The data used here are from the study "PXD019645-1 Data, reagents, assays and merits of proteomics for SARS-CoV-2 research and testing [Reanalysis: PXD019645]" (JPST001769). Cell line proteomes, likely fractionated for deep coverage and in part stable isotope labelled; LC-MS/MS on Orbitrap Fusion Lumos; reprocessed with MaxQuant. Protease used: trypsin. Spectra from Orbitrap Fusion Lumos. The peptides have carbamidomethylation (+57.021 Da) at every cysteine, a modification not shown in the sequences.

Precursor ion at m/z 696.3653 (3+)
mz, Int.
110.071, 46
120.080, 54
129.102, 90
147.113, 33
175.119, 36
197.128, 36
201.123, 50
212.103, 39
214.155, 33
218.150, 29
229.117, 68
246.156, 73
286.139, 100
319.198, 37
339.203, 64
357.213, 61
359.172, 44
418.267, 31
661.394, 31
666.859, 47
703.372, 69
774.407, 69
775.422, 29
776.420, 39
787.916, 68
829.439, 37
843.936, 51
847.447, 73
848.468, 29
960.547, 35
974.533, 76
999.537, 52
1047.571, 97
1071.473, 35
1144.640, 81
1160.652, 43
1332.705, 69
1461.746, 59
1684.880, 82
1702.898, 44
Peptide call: LDGVQLEGDLSLADKDVTAK
Confidence: secure
Could also be: none
Modified residues: none | Formula: C89H151N23O34 | Calculated mass: 2086.0794 Da | Error: -2.5 ppm | Bonds covered: 16 of 19 | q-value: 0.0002
Fragment assignments:
* 129.102 = y1-H2O
* 147.113 = y1
* 201.123 = a2
* 218.150 = y2
* 229.117 = b2
* 286.139 = b3
* 319.198 = y3
* 418.267 = y4
* 661.394 = y6
* 666.859 = y13++
* 776.420 = y7
* 787.916 = y15++
* 829.439 = y8-H2O
* 847.447 = y8
* 960.547 = y9
* 1047.571 = y10
* 1160.652 = y11
* 1332.705 = y13
* 1461.746 = y14
* 1684.880 = y16-H2O
* 1702.898 = y16